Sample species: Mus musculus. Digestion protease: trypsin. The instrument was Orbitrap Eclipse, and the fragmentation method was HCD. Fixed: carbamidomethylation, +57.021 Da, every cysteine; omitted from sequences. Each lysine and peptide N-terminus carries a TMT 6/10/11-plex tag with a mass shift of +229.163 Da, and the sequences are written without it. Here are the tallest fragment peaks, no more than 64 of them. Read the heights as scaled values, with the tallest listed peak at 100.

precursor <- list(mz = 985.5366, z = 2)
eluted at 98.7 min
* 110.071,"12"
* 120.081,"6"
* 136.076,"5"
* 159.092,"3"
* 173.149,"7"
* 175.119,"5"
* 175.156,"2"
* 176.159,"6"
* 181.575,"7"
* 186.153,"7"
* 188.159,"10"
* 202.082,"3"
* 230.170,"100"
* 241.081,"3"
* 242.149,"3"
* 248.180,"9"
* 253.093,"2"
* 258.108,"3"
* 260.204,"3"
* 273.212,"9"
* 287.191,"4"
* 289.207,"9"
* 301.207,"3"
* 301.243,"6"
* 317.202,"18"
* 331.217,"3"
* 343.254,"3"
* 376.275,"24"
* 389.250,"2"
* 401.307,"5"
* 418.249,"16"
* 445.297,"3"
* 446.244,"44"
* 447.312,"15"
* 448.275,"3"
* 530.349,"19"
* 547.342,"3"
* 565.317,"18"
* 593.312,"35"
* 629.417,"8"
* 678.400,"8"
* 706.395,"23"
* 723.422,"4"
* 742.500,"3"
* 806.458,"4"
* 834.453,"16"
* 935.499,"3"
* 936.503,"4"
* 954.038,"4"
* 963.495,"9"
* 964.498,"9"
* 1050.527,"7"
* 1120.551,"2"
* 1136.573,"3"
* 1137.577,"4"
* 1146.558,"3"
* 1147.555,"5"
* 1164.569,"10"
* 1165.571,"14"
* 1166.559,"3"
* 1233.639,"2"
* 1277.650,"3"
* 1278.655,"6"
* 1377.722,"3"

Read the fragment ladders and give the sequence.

For the precursor at m/z 985.5366 in charge state 2+, the neutral mass is 1969.059 Da.

The b series goes from the N-terminus, and its starting value is a proton (1.007):
b1 317.202: +316.195 = S with the terminal +229.16
b2 446.244: +129.042 = E
b3 593.312: +147.068 = F
b4 706.395: +113.083 = L/I
b5 834.453: +128.058 = Q
b6 963.495: +129.042 = E
b7 1050.527: +87.032 = S
b8 1164.569: +114.042 = N
b9 1277.650: +113.081 = L/I
What remains between the final b ion and the whole peptide (MH+, less water)? 674.41 = residues left unassigned

What the steps support is SEFLQESNL<674.41>; they leave the rest open. Any L could be I.

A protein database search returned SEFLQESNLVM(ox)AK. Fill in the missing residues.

The gap of 674.41 is VM(ox)AK(tmt), calculated 674.399.
Whole peptide: calculated 1969.060 Da, measured 1969.059.

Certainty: 0.99
Explained peaks:
ion	m/z
cleaved tag	230.170
b2	446.244
b3	593.312
y1	376.275
b4	706.395
y3-CH4SO	530.349
b1	317.202
a3	565.317
a2	418.249
b5	834.453
y2	447.312
b8 iso1	1165.571
b8	1164.569
a1	289.207
b6 iso1	964.498
b6	963.495
y4-CH4SO	629.417
a4	678.400
b7	1050.527
imm F	120.081
a5	806.458
a8 iso1	1137.577
int LQ	242.149
b9	1277.650
y5-CH4SO	742.500
int QE	258.108
a8	1136.573
int SN	202.082
b8-H2O	1146.558
a6	935.499